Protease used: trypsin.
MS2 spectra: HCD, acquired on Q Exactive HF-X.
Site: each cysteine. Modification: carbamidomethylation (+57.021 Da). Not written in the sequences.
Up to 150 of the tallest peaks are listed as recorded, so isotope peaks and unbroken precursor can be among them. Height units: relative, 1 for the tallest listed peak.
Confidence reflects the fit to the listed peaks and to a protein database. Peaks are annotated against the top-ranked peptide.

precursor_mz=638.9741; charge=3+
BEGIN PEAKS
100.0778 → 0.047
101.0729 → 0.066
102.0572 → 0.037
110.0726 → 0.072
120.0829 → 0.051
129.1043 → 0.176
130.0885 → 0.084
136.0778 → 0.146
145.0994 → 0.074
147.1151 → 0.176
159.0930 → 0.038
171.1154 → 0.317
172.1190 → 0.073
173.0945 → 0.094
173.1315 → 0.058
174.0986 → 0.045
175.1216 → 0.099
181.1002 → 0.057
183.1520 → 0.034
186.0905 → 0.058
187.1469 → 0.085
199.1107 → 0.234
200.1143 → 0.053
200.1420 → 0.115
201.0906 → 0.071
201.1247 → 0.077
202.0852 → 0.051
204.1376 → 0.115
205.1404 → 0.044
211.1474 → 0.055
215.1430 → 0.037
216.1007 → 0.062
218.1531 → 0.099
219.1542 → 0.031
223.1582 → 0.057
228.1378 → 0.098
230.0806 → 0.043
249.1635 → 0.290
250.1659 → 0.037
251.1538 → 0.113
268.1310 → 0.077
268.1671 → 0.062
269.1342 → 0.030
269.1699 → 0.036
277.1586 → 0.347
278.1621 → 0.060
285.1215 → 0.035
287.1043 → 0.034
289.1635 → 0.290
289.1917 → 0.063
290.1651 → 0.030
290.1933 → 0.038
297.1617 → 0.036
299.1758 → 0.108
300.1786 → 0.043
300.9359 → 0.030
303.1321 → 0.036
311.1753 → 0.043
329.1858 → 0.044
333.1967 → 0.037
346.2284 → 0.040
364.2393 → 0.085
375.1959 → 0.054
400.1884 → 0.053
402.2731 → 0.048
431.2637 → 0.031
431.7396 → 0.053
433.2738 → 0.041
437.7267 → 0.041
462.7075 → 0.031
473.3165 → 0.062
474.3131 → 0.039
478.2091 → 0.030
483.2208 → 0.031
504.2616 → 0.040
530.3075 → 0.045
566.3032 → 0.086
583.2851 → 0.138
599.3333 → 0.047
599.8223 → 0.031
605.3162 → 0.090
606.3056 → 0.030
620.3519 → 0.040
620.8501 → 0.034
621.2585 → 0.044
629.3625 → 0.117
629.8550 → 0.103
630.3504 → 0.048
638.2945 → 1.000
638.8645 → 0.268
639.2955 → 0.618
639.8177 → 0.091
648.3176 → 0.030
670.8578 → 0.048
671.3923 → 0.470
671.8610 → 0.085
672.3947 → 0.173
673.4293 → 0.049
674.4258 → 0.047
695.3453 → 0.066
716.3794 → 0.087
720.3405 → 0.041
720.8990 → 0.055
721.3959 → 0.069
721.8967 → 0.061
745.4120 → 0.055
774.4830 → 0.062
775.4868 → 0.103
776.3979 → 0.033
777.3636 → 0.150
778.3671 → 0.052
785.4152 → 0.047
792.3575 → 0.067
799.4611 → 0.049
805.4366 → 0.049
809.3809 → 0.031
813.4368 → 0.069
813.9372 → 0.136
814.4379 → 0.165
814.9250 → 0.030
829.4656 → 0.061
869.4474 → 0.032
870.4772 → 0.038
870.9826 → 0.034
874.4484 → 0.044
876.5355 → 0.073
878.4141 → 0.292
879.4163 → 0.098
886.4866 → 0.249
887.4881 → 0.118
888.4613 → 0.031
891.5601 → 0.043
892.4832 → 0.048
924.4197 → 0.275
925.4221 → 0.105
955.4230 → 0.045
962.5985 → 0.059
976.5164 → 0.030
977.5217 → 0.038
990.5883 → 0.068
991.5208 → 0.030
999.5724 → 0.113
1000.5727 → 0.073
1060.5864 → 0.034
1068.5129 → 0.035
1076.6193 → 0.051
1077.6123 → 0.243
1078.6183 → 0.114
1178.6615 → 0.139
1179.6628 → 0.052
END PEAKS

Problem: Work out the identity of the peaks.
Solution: imm. E = 102.0572, imm. H = 110.0726, y1-H2O = 129.1043, y1-NH3 = 130.0885, y1 = 147.1151, imm. W = 159.0930, a2 = 223.1582, b2 = 251.1538, y2 = 333.1967, b3-H2O = 346.2284, b3 = 364.2393, y4 = 504.2616, b5 = 566.3032, y5 = 605.3162, b6 = 695.3453, y6 = 720.3405, y7 = 777.3636, y7 iso1 = 778.3671, b7-NH3 = 792.3575, y8 = 878.4141, y8 iso1 = 879.4163, b8 = 924.4197, b8 iso1 = 925.4221

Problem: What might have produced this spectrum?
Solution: HLISDENDITGDTGNWK
P(correct): 0.99

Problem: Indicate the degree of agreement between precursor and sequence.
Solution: The error is +13.0 ppm relative to the theoretical m/z of 638.9658.

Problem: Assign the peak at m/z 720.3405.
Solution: m/z 720.3405 is identified as y6, representing the last 6 residues (DTGNWK), charge 1+.

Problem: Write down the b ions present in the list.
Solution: b2, b3, b5, b6 and b8.

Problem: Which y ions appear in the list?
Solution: y1, y2, y4, y5, y6, y7 and y8.